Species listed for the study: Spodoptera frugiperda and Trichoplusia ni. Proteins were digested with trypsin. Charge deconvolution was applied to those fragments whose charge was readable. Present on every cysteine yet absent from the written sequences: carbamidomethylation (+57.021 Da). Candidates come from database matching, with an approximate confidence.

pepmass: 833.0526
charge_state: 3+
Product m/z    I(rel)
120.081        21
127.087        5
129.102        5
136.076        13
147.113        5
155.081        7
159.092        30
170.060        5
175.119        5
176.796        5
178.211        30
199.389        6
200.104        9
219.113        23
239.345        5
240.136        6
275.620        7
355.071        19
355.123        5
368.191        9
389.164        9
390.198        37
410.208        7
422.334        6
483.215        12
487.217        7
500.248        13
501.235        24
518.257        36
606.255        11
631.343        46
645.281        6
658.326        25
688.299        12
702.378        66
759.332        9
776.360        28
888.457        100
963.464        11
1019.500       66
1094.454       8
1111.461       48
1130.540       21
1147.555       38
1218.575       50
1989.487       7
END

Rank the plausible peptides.
FAANSDVAYDGPAAQMWAIQNEK
Estimated probability: 99%
Could also be: none close

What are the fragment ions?
147.11 y1, 390.20 y3, 518.26 y4, 631.34 y5, 702.38 y6, 888.46 y7, 1019.50 y8, 1147.56 y9, 219.11 b2, 606.26 b6, 776.36 b8, 1111.46 b11, 129.10 y1-H2O, 500.25 y4-H2O, 501.24 y4-NH3, 1130.54 y9-NH3, 688.30 b7-NH3, 759.33 b8-NH3, 1094.45 b11-NH3, 127.09 internal GP-CO, 155.08 internal GP, 200.10 internal AQ, 240.14 internal PAA, 368.19 internal PAAQ, 389.16 internal MWA, 120.08 immonium F, 136.08 immonium Y, 159.09 immonium W